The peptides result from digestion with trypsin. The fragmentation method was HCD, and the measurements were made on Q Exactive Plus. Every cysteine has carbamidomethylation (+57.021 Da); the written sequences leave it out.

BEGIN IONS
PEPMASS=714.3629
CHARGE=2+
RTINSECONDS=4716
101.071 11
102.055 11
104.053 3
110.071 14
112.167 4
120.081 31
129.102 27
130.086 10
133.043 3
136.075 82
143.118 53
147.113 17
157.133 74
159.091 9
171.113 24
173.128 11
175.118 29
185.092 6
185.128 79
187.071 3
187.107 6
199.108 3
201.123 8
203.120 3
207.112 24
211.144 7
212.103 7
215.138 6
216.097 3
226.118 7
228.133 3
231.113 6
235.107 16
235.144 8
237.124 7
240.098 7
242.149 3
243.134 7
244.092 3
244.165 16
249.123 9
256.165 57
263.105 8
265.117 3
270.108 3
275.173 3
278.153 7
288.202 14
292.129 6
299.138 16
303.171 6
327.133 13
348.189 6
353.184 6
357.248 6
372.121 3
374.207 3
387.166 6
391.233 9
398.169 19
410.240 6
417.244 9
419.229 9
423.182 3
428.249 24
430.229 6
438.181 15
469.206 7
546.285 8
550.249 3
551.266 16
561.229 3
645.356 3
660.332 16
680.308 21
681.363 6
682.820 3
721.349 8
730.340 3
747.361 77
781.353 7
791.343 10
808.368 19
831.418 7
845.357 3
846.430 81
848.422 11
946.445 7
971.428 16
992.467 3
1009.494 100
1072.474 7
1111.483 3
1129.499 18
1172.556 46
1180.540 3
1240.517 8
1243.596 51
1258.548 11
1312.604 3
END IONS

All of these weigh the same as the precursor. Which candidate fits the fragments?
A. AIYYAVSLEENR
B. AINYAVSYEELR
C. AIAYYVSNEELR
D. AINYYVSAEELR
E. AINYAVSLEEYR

Option C.

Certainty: firm
Marked peaks:
- 175.118: y1
- 288.202: y2
- 417.244: y3
- 546.285: y4
- 660.332: y5
- 747.361: y6
- 846.430: y7
- 1009.494: y8
- 1172.556: y9
- 1243.596: y10
- 185.128: b2
- 256.165: b3
- 419.229: b4
- 681.363: b6
- 730.340: y6-NH3
- 992.467: y8-NH3
- 157.133: a2
- 391.233: a4
- 187.107: internal VS
- 207.112: internal AY-CO
- 215.138: internal EL-CO
- 216.097: internal NE-CO
- 235.107: internal AY
- 243.134: internal EL
- 244.092: internal NE
- 299.138: internal YY-CO
- 327.133: internal YY
- 348.189: internal IAY
- 398.169: internal AYY
- 102.055: immonium E
- 136.075: immonium Y